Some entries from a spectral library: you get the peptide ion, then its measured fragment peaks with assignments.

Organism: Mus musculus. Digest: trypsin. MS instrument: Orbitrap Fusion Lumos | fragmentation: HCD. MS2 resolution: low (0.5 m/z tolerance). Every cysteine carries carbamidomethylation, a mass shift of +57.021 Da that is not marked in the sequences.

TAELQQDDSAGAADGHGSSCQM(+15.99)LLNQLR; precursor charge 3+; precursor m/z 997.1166
129.11: 162
145.08: 454 (a2)
147.13: 249
173.08: 787 (b2)
175.14: 199 (y1)
201.14: 233
242.16: 167
243.11: 150
288.14: 135 (y2)
302.13: 999 (b3)
303.14: 222
353.32: 141
355.11: 146
415.22: 308 (b4)
416.27: 191 (y3)
530.22: 190 (y4)
543.17: 179 (b5)
632.29: 172
643.41: 238 (y5)
670.37: 252
756.57: 241 (y6)
757.49: 147 (y6 isotope)
777.33: 145
791.91: 159
809.11: 309 (y14++)
810.15: 237
832.35: 207
848.86: 139
854.19: 171
866.69: 171 (y15++)
870.03: 267
902.19: 319 (y16++)
903.20: 171
905.54: 142
934.00: 471
966.11: 257 (y18++)
1215.60: 163
1224.37: 168 (y23++)
1247.86: 263
1280.28: 208
Assignment confidence: 0.99